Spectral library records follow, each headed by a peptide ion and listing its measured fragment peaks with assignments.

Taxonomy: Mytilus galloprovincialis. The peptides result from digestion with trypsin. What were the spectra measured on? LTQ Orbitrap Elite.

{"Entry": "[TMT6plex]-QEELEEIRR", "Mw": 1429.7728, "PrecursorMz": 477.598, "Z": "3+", "msms": {"102.055": [36, "immonium E"], "110.071": 16, "112.087": [7, "immonium R-NH3"], "120.081": 53, "171.077": 7, "173.128": 15, "175.119": [38, "y1"], "230.171": [67, "whole tag"], "235.108": 17, "253.242": 90, "257.256": 87, "259.275": 100, "263.103": 23, "314.193": [8, "y2-NH3"], "358.230": [22, "b1"], "376.276": 59, "427.278": [11, "y3-NH3"], "433.297": 16, "459.279": [10, "a2"], "459.311": 9, "487.272": [40, "b2"], "491.303": 57, "556.321": [20, "y4-NH3"], "573.310": 16, "588.321": [19, "a3"], "604.388": 10, "616.315": [58, "b3"], "667.354": 8, "674.358": 7, "685.364": [36, "y5-NH3"], "691.421": 24, "701.405": [7, "a4"], "702.346": 10, "729.397": [12, "b4"], "798.447": [7, "y6-NH3"], "806.443": 14, "858.443": [9, "b5"], "927.492": [6, "y7-NH3"], "987.480": [7, "b6"], "1056.539": [18, "y8-NH3"]}}
Conf.: 0.99

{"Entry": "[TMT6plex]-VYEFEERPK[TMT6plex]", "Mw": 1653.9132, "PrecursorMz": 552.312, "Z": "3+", "msms": {"102.055": [7, "immonium E"], "110.071": 5, "120.081": [11, "immonium F"], "136.075": [13, "immonium Y"], "175.119": 5, "230.170": [38, "whole tag"], "251.247": 66, "255.261": 66, "257.255": 86, "259.261": 7, "259.274": 100, "293.114": 6, "301.243": [5, "a1"], "329.238": [12, "b1"], "376.275": [11, "y1"], "473.328": [39, "y2"], "492.302": [8, "b2"], "593.349": [6, "a3"], "612.404": [6, "y3-NH3"], "621.343": [30, "b3"], "741.444": [4, "y4-NH3"], "768.411": [12, "b4"], "870.480": [6, "y5-NH3"], "897.454": [22, "b5"], "1026.492": [8, "b6"], "1098.275": 4, "1101.951": 4, "1169.555": 9, "1171.557": 6, "1185.493": 5, "1321.644": 10, "1326.683": [16, "y8"], "1338.651": 8, "1339.666": 8, "1340.671": 32, "1342.663": 15, "1344.687": 10, "1346.677": 14, "1460.724": 5, "1730.740": 8}}
Conf.: 0.99

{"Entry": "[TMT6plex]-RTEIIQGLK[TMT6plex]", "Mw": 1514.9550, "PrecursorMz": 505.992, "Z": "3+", "msms": {"101.070": [5, "immonium Q"], "230.170": [46, "whole tag"], "253.242": 55, "257.254": 77, "261.268": 100, "301.243": 8, "329.237": 9, "376.275": [43, "y1"], "470.292": [5, "b2-NH3"], "489.268": 5, "489.360": [11, "y2"], "523.341": 5, "546.380": [53, "y3"], "571.337": 5, "588.365": [5, "a3"], "599.334": [42, "b3-NH3"], "616.362": [27, "b3"], "656.427": [5, "y4-H2O"], "657.411": [34, "y4-NH3"], "674.439": [36, "y4"], "683.372": 20, "684.422": 4, "701.447": [4, "a4"], "712.418": [28, "b4-NH3"], "729.445": [27, "b4"], "782.440": 13, "787.520": [9, "y5"], "814.531": [18, "a5"], "825.501": [5, "b5-NH3"], "832.540": 4, "842.525": [12, "b5"], "853.479": 27, "854.479": 75, "856.488": 18, "970.587": [5, "b6"], "1027.609": [11, "b7"], "1112.693": [9, "y8-H2O"], "1199.697": 4, "1201.694": 4, "1453.046": 4}}
Conf.: 0.99

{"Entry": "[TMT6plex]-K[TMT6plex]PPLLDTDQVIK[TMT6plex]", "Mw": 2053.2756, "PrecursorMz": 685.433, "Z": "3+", "msms": {"101.071": [6, "immonium Q"], "110.071": 5, "183.149": 5, "230.170": [64, "whole tag"], "253.241": 64, "257.255": 80, "259.274": 100, "308.196": [5, "PPL internal"], "351.311": 6, "376.276": [45, "y1"], "386.259": 8, "429.299": 6, "430.301": 15, "489.359": [54, "y2"], "536.308": [9, "PPLLD internal"], "551.302": 10, "559.433": [20, "a1"], "587.428": [54, "b1"], "699.459": [13, "y4-NH3"], "716.487": [21, "y4"], "752.380": 17, "785.487": 9, "831.516": [15, "y5"], "861.601": 5, "865.610": 7, "880.439": 5, "916.508": 7, "932.558": [17, "y6"], "964.596": 5, "966.604": 5, "1047.584": [21, "y7"], "1092.586": 5, "1160.662": [8, "y8"], "1213.686": 12, "1273.750": [6, "y9"], "1311.730": 5, "1338.788": [17, "b8"], "1370.794": [5, "y10"], "1466.867": [5, "b9"], "1467.862": [27, "y11"]}}
Conf.: 0.99